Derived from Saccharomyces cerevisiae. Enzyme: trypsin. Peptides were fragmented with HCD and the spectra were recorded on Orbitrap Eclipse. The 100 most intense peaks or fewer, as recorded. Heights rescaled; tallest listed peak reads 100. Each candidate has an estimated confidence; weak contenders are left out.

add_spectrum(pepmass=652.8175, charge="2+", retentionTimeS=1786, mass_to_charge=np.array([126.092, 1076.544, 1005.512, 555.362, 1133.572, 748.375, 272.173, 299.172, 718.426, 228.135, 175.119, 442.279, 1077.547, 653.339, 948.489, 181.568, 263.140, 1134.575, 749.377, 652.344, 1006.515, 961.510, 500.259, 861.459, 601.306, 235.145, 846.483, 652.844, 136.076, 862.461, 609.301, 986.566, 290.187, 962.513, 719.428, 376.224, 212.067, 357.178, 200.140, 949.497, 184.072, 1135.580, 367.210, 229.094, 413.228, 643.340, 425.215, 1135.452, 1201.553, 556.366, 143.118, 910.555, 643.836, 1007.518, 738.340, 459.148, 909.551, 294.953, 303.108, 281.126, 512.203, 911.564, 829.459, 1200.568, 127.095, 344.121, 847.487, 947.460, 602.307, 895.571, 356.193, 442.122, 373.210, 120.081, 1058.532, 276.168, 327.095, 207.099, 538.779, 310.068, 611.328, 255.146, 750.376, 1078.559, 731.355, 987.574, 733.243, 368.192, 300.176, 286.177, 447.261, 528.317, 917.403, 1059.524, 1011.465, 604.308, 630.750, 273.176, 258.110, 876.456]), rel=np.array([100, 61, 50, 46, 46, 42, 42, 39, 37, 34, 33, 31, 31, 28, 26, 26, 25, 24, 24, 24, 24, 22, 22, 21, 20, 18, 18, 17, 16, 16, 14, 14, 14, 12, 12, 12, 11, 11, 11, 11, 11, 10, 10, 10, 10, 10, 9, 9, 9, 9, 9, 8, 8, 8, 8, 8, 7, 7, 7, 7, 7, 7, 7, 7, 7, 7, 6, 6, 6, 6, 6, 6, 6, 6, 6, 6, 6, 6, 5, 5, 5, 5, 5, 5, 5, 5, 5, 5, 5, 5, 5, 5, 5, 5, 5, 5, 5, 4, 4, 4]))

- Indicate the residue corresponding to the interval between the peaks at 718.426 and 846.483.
  Peak-to-peak difference 128.057; matches glutamine (Q), residue mass 128.059.

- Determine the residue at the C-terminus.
  R = arginine.

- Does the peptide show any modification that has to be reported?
  Yes, the peptide bears acetylation on K8.

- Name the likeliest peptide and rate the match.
  NNDDQYLK[+42.0106]PR
Confidence: near certain, 99%

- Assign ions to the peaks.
  imm. K(ac)-NH3 = 126.09, y8 = 1076.54, y4 = 555.36, y2 = 272.17, y5 = 718.43, y1 = 175.12, y3 = 442.28, y8 M+1 = 1077.55, y7 = 961.51, y6 = 846.48, imm. Y = 136.08, y7 M+1 = 962.51, y5 M+1 = 719.43, b2-NH3 = 212.07, b2 = 229.09, y4 M+1 = 556.37, imm. K(ac) = 143.12, b4 = 459.15, y6-NH3 = 829.46, imm. K(ac)-NH3 M+1 = 127.10, b3 = 344.12, y6 M+1 = 847.49, b4-NH3 = 442.12, y8-H2O = 1058.53, b3-NH3 = 327.10, y8++ = 538.78, y2-NH3 = 255.15, y8 M+2 = 1078.56, b6-NH3 = 733.24, int(YLK[+42.0106]) = 447.26, y2 M+1 = 273.18

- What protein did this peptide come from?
  Putative ATP-dependent RNA helicase YLR419W (YLR419W, Q06698), residues 821 to 830.

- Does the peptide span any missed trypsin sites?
  Missed cleavages: none.

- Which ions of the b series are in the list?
  b2, b3 and b4.

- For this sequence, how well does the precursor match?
  Theoretical m/z = 652.8151, thus error = +3.7 ppm.